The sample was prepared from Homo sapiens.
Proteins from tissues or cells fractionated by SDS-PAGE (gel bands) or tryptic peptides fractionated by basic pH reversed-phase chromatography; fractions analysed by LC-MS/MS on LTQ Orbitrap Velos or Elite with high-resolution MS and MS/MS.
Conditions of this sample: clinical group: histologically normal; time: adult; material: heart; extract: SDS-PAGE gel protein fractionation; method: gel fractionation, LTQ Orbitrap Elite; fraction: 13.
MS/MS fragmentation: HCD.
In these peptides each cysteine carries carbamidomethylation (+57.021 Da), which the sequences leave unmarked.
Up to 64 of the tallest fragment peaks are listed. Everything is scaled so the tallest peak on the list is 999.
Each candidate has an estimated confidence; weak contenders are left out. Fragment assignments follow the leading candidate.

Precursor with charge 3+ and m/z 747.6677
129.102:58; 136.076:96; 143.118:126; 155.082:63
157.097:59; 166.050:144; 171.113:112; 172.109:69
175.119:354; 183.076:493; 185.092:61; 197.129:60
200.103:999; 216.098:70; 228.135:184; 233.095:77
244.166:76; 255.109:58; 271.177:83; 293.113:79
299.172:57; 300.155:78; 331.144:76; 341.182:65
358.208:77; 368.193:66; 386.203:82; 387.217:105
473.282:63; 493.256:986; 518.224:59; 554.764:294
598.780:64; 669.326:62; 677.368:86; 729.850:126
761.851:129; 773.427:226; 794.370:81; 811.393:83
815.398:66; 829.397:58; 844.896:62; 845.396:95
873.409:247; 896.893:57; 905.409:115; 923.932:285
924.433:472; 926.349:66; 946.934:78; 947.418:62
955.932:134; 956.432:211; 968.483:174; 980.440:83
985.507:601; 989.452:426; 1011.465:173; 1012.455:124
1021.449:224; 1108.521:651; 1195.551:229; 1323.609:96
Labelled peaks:
175.12  y1
773.43  y6
387.22  y6 2+
985.51  y8
493.26  y8 2+
761.85  y12 2+
905.41  y15 2+
955.93  y16 2+
1021.45  y17 2+
200.10  b2
331.14  b3
968.48  y8-NH3
729.85  y12-CH4SO 2+
873.41  y15-CH4SO 2+
896.89  y15-NH3 2+
923.93  y16-CH4SO 2+
946.93  y16-H2O 2+
947.42  y16-NH3 2+
989.45  y17-CH4SO 2+
1012.46  y17-H2O 2+
183.08  b2-NH3
172.11  a2
233.10  int(MT)
924.43  y16-CH4SO 2+ M+1
956.43  y16 2+ M+1
First choice: AQMTGTEFM[+15.9949]QDPDEEALRR
Probability correct: 0.90
Modifications: oxidation on M9 | Calculated mass: 2239.9838 Da | Error: -1.1 ppm | Share of listed intensity explained: 62% | Cleavages seen: 7 of 18 | Protein match: LIM domain-binding protein 3 (LDB3, O75112) | Location: 279-297 | Species: Homo sapiens | Measured neutral mass: 2239.981 Da | Order not shown by the fragments: A1-Q2, G5-E7, F8-D11, P12-D13, E14-R18